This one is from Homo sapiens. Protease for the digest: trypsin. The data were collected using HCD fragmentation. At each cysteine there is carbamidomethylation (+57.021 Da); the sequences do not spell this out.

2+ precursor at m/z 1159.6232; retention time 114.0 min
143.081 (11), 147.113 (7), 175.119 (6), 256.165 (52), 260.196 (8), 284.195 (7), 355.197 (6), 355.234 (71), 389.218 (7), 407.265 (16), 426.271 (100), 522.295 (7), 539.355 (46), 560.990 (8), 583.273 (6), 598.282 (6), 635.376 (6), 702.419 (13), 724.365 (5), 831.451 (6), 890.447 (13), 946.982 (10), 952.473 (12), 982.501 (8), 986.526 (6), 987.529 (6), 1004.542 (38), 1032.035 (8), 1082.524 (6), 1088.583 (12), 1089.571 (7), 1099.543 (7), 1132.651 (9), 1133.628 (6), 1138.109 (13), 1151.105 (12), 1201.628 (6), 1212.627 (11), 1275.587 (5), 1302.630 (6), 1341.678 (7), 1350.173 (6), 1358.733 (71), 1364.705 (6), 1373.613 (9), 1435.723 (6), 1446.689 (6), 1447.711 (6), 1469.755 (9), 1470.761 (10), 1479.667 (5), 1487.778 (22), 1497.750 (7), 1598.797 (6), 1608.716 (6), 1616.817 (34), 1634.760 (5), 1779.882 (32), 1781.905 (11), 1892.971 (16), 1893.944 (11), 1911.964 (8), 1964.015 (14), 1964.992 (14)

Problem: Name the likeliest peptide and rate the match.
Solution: [Carbamyl]-VLVALYEEPEKPNSALDFLK
Chance of being right: 0.99

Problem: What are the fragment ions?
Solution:
147.11 y1+
260.20 y2+
407.27 y3+
522.30 y4+
635.38 y5+
1004.54 y9+
1358.73 y12+
1487.78 y13+
1616.82 y14+
1779.88 y15+
890.45 y15++
1892.97 y16+
946.98 y16++
1964.02 y17+
982.50 y17++
1032.04 y18++
1088.58 y19++
143.08 b1+
256.17 b2+
355.23 b3+
426.27 b4+
539.36 b5+
702.42 b6+
1911.96 b17+
986.53 y9-H2O+
1469.76 y13-H2O+
1470.76 y13-NH3+
1598.80 y14-H2O+
1893.94 b17-H2O+
1151.11 p-NH3++
284.20 internal LVA
355.20 internal PEK
598.28 internal PNSALD
987.53 y9-H2O+ isotope

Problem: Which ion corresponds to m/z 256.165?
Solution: That peak, m/z 256.165, is b2+: the first 2 residues (VL), charge 1+.

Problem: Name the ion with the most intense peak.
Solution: The m/z 426.271 peak is b4+, meaning the first 4 residues (VLVA), charge 1+.

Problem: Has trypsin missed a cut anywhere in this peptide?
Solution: None were missed.

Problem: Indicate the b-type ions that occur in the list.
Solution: b1, b2, b3, b4, b5, b6 and b17.